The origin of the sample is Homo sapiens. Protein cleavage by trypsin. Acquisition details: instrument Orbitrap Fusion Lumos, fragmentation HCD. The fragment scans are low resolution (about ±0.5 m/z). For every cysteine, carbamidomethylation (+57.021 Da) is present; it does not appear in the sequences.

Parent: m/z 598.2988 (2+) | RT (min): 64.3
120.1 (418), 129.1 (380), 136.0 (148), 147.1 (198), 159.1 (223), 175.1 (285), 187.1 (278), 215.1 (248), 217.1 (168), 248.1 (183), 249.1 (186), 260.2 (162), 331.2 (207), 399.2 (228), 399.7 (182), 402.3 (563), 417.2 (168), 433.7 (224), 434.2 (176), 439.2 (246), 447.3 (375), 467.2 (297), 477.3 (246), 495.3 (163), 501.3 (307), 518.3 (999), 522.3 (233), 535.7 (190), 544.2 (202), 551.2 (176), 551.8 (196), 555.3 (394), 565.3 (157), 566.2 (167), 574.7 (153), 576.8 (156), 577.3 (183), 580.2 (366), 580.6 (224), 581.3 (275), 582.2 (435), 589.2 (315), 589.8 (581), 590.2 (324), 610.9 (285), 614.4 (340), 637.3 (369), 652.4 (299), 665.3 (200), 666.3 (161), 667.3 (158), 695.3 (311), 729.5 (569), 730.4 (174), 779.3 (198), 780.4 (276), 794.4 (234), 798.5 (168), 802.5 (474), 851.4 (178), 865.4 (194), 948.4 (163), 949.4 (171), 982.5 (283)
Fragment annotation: 175.1 is y1+, 215.1 is a2+ or y2-NH3+, 331.2 is y3+, 402.3 is y4+, 439.2 is a4+, 467.2 is b4+, 477.3 is y9++, 501.3 is y5+, 565.3 is b5-NH3+, 582.2 is b5+, 589.8 is p-H2O++, 614.4 is y6+, 695.3 is b6+, 729.5 is y7+, 730.4 is y7+ iso1, 794.4 is b7+, 865.4 is b8+
Likeliest peptide: [Gln->pyro-Glu]-QMSHDLVAVGR
Probability: 0.99
Mods: cyclisation to pyroglutamate on the N-terminus | Elemental formula: C50H82N16O16S | Precursor error: +1.3 ppm | Backbone bonds with an ion: 7 of 10 | Protein's organism: Homo sapiens | Measured neutral mass: 1194.583 Da